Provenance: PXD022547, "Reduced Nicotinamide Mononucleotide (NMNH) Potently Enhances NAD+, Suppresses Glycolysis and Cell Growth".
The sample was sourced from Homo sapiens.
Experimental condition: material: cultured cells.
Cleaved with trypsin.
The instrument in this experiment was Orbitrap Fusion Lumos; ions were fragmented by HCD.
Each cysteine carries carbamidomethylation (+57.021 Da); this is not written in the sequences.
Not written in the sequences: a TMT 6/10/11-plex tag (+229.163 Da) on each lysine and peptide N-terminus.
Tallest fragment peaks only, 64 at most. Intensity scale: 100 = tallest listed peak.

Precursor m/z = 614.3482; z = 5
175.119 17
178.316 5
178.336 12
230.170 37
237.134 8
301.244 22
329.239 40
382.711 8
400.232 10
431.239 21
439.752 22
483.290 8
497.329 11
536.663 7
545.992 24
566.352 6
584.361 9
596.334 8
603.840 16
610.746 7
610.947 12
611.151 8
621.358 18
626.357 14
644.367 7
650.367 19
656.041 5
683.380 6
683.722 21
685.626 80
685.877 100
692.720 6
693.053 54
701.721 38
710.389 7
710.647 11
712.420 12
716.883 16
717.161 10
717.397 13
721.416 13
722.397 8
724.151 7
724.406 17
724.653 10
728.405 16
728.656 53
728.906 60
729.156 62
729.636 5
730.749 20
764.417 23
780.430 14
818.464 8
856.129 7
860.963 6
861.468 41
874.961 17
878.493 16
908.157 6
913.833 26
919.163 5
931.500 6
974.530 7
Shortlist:
- VPASQPRPESKPESQIPPQRPQR, high
Calculated monoisotopic mass: 3066.7092 Da
Error: -1.5 ppm
Matched intensity: 48%
Backbone bonds with an ion: 13 of 22
Protein match: Ras GTPase-activating protein-binding protein 1 (G3BP1, Q13283)
Measured neutral mass: 3066.705 Da
Order taken from the database: P2-A3, P6-R7, P8-E9, S10-K11, P12-E13, P17-R20, P21-Q22
What each peak is:
y1 175.119
y3 400.232
y7 878.493
y7++ 439.752
y10++ 603.840
y12++ 716.883
y14+++ 626.357
y16+++ 701.721
y22+++ 913.833
b1 329.239
b3 497.329
b4 584.361
b5 712.420
b7++ 483.290
b9++ 596.334
b11+++ 545.992
b13+++ 621.358
b14+++ 650.367
b15+++ 693.053
b16+++ 730.749
y6-NH3 764.417
y6-NH3++ 382.711
y7-NH3 861.468
y7-NH3++ 431.239
b4-H2O 566.352
a1 301.244
prec-H2O^5 610.746
prec-NH3^5 610.947
cleaved tag 230.170
prec-NH3^5 isotope 611.151